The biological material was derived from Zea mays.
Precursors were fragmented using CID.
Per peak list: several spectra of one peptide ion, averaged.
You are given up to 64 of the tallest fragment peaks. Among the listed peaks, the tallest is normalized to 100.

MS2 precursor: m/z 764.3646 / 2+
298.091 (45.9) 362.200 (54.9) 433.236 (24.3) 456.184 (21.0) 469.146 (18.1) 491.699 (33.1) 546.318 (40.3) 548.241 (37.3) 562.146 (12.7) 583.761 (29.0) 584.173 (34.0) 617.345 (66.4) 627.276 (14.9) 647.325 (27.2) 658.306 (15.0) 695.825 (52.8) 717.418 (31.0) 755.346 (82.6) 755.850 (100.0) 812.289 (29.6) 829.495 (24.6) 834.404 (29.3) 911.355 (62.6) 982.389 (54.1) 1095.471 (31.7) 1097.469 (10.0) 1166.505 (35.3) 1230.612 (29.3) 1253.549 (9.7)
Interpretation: HC(cam)GNDDLVALASQK
Confidence: 99%
Elemental formula: C62H102N20O23S
Calculated mass: 1526.7147 Da
Share of listed intensity explained: 88%
Fragment assignments:
755.850 → precursor-NH3++
755.346 → precursor-H2O++
617.345 → y6
911.355 → b8
362.200 → y3
982.389 → b9
695.825 → y13++
298.091 → b2
546.318 → y5
548.241 → b10++
1166.505 → b11
584.173 → b5
491.699 → b9++
1095.471 → b10
812.289 → b7
1230.612 → y12
583.761 → b11++
829.495 → y8
433.236 → y4
456.184 → b8++
469.146 → b4
627.276 → b12++
1253.549 → b12